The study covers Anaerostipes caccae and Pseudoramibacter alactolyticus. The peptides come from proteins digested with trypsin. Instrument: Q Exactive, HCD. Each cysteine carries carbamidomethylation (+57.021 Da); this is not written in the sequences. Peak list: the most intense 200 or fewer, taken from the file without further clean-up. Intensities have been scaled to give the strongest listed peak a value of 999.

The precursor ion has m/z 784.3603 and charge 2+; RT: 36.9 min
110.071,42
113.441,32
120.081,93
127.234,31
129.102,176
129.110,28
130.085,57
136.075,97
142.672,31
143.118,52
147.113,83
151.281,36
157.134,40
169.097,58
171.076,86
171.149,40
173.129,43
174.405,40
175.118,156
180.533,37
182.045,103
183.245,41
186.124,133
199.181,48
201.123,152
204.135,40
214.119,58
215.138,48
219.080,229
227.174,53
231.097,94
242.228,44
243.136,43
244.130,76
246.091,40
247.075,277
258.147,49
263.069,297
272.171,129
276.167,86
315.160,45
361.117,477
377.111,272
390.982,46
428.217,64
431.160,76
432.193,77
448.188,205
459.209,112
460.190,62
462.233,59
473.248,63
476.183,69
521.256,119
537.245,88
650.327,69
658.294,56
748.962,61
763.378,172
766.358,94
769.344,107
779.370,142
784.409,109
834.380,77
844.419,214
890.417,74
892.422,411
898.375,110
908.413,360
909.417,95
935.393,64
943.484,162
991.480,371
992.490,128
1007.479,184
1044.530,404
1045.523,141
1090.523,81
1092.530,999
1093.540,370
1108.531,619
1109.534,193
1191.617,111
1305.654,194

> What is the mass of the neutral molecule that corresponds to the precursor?
Neutral mass = 2 × (m/z − 1.00728) = 1566.706 Da.

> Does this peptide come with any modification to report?
Yes, as follows: oxidation on M11.

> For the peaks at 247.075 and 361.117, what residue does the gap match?
A gap of 114.042 fits asparagine (N), residue mass 114.043.

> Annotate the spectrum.
mz,ion
175.12,y1
219.08,a2
247.08,b2
276.17,y2
361.12,b3
432.19,a4
459.21,internal TVEE
460.19,b4
473.25,y4-CH4SO
537.25,y4
650.33,y5
779.37,y6
844.42,y7-CH4SO
908.41,y7
909.42,y7 M+1
943.48,y8-CH4SO
1007.48,y8
1044.53,y9-CH4SO
1090.52,y9-H2O
1108.53,y9
1109.53,y9 M+1

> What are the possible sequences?
DMNVTVEEINM[Oxidation]TR, fairly high; else DM[Oxidation]NVTVEEINMTR, very low

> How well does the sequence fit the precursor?
We calculate m/z 784.3582, so the error is +2.7 ppm.

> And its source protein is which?
Pyruvate, phosphate dikinase (ppdK, B0MAG9, Anaerostipes caccae), residues 640 to 652.

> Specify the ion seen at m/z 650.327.
What appears at m/z 650.327 is y5, namely the last 5 residues (INMTR), charge 1+.